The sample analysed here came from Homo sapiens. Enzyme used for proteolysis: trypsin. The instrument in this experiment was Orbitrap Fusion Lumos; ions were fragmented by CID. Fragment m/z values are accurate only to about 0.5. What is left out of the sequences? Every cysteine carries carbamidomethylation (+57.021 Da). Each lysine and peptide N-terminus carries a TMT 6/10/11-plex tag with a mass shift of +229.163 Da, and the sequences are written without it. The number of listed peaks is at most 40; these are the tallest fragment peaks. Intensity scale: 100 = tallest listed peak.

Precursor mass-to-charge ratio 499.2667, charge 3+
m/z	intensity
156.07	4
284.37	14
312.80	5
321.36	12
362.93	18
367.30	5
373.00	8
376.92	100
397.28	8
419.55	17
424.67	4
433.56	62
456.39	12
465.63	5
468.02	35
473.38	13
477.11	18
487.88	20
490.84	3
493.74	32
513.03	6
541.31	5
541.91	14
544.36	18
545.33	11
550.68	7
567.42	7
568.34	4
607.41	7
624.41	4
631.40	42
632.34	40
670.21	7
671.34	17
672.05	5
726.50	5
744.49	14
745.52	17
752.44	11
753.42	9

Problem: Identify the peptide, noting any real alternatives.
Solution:
* HAEGQLSFIQH (confidence 99%)

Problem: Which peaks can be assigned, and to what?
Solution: 156.07 = y1 | 397.28 = y3 | 544.36 = y4 | 631.40 = y5 | 744.49 = y6 | 373.00 = y6²⁺ | 367.30 = b1 | 567.42 = b3 | 624.41 = b4 | 312.80 = b4²⁺ | 752.44 = b5 | 376.92 = b5²⁺ | 433.56 = b6²⁺ | 477.11 = b7²⁺ | 671.34 = b10²⁺ | 726.50 = y6-H2O | 456.39 = y8-H2O²⁺ | 468.02 = b7-H2O²⁺ | 541.31 = b8-H2O²⁺ | 284.37 = b3²⁺ or y2